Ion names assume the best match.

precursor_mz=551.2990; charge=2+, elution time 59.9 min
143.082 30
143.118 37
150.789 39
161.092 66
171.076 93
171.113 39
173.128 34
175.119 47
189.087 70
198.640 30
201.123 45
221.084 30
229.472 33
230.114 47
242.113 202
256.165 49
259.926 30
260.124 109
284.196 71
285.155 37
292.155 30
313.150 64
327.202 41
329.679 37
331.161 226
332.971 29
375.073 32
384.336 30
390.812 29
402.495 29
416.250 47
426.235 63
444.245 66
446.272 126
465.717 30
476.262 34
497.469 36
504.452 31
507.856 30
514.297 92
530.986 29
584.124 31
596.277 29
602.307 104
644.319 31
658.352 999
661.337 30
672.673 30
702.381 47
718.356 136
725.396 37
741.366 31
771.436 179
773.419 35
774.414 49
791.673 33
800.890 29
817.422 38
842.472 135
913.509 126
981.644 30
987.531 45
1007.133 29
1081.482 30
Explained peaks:
mz,ion
175.119,y(1)
446.272,y(4)
658.352,y(6)
329.679,y(6)(2+)
771.436,y(7)
842.472,y(8)
913.509,y(9)
189.087,b(2)
260.124,b(3)
331.161,b(4)
444.245,b(5)
171.076,b(2)-H2O
242.113,b(3)-H2O
313.150,b(4)-H2O
426.235,b(5)-H2O
161.092,a(2)
416.250,a(5)
143.082,AA internal
173.128,LS-CO internal
201.123,LS internal
230.114,SAA internal
256.165,AAL internal
ID: TSAALPDALSR, 99%
Chemical formula: C46H80N14O17
Theoretical neutral mass: 1100.5826 Da
Precursor error: +0.8 ppm
Share of listed intensity explained: 63%
Source protein: BRO1 domain-containing protein (CHLRE_01g004350v5, A0A2K3E4X9)
Protein positions: 417-427
Protein's organism: Chlamydomonas reinhardtii

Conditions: The material is from Chlamydomonas reinhardtii. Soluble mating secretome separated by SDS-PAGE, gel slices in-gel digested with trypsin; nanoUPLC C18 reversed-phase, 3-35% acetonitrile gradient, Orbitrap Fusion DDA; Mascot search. Experimental condition: material: soluble secretome of mating gametes; extract: SDS-PAGE gel slice, tryptic digest. Protein digestion was performed with trypsin. Spectrometer: Orbitrap Fusion.